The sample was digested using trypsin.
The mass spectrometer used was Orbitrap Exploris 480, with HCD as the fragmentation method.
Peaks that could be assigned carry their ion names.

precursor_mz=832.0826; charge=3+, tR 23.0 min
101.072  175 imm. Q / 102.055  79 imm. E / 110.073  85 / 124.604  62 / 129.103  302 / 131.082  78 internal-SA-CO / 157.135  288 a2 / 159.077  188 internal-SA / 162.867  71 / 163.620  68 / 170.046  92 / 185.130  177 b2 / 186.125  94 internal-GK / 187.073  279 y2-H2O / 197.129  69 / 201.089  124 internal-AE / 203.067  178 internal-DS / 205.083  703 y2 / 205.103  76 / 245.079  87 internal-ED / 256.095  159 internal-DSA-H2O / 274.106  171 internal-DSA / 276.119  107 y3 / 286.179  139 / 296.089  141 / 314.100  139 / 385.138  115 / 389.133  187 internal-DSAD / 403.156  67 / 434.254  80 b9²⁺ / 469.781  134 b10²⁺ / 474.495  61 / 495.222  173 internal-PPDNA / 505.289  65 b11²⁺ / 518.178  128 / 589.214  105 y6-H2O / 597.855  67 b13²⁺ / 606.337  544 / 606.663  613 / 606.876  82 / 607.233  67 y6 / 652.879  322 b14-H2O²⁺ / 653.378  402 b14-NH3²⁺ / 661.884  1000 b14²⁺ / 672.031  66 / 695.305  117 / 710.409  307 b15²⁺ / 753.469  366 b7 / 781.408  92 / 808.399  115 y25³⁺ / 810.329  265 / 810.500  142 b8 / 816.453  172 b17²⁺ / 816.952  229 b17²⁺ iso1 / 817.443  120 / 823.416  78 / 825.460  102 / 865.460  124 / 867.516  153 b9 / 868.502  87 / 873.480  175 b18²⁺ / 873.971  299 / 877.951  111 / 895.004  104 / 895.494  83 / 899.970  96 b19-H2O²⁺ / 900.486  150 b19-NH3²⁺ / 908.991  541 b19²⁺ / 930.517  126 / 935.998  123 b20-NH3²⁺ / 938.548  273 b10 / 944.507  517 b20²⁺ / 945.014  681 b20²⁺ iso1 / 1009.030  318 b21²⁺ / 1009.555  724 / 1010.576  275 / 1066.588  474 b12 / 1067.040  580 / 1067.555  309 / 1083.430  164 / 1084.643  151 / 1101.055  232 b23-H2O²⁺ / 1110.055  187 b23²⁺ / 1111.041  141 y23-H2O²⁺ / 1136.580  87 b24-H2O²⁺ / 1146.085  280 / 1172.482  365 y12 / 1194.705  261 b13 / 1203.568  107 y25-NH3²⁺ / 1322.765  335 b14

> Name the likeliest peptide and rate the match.
1) AIADRLLGGAAGKQPPDNAAEDSADA (confidence 0.99)